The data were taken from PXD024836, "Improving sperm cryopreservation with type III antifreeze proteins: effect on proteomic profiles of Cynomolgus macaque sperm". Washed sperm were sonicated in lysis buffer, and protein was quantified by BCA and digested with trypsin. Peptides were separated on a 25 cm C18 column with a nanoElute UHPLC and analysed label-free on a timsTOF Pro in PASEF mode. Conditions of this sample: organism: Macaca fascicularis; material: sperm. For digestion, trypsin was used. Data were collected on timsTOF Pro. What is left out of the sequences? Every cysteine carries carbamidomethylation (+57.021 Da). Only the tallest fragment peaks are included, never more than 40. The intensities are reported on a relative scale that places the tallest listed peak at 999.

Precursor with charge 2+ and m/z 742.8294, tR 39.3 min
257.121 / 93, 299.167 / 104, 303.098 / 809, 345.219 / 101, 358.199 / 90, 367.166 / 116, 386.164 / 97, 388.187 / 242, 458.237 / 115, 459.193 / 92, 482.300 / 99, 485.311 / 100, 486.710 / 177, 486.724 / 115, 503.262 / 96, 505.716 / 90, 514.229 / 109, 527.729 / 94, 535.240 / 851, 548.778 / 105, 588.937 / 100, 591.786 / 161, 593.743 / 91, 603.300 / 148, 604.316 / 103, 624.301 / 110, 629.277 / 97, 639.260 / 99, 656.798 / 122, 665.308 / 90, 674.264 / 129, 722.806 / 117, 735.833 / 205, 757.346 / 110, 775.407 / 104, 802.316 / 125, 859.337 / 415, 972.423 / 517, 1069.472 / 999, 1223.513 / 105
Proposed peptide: (ac)-MELPLGQCHDSR, probability 0.99
Error: -7.1 ppm | Matched intensity: 61% | Bond coverage: 8 of 11 | Stretches of unproven order: M1-E2, H9-D10, S11-R12
Annotated peaks:
1069.472 → y9
535.240 → y9++
303.098 → b2
972.423 → y8
859.337 → y7
388.187 → a3
591.786 → y10++
674.264 → y5
802.316 → y6
486.724 → y8++
514.229 → y4
1223.513 → b10
299.167 → internal LGQ